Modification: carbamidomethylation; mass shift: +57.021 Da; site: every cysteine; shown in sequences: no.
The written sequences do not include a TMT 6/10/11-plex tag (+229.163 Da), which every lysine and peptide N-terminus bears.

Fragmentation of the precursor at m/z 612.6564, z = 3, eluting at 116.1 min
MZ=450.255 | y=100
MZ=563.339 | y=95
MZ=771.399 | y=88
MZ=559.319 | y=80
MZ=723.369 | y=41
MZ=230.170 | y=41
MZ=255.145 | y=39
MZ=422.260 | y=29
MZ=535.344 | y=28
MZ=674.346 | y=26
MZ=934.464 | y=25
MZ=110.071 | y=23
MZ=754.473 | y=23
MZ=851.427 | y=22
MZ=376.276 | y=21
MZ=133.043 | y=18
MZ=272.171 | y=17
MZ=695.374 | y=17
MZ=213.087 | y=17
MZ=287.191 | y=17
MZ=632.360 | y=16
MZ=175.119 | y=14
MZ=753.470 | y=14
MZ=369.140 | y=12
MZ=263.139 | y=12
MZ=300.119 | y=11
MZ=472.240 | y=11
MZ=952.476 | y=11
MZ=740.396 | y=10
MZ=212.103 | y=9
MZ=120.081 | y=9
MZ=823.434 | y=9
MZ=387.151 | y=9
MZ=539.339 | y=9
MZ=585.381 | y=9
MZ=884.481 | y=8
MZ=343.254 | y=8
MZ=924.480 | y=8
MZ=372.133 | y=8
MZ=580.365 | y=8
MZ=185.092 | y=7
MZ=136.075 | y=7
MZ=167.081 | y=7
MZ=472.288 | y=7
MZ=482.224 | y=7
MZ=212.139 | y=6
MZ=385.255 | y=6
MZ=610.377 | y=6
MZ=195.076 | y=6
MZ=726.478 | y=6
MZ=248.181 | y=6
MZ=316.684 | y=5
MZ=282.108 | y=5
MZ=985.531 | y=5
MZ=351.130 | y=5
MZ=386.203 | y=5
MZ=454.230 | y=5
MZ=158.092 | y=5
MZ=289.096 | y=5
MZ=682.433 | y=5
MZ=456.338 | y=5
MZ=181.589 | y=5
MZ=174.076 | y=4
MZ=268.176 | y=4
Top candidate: GYICQTLPDSSLPR, probability 99%
Formula: C77[13C]4H131N20[15N]O25S
Precursor mass error: +1.3 ppm
Intensity explained: 74%
Backbone bonds with an ion: 13 of 13
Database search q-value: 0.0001
Order taken from the database: none
Labelled peaks: 175.119: y1, 272.171: y2, 385.255: y3, 472.288: y4, 559.319: y5, 674.346: y6, 771.399: y7, 386.203: y7(2+), 884.481: y8, 985.531: y9, 287.191: b1, 450.255: b2, 563.339: b3, 723.369: b4, 851.427: b5, 952.476: b6, 158.092: y1-NH3, 255.145: y2-NH3, 934.464: b6-H2O, 422.260: a2, 535.344: a3, 695.374: a4, 823.434: a5, 924.480: a6, 185.092: int PD-CO, 213.087: int PD, 282.108: int PDS-H2O, 289.096: int CQ, 300.119: int PDS, 387.151: int PDSS, 133.043: immonium C(cam), 136.075: immonium Y, 230.170: intact tag

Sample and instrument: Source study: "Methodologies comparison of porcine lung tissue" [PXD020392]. Sampled organism(s): Sus scrofa domesticus. Sample details: material: lung tissue; tmt mix: control and hydrogen sulfide inhalation lung samples; fraction: fraction 4. Proteins were proteolysed with trypsin. Instrument: Orbitrap Fusion Lumos; fragmentation: HCD.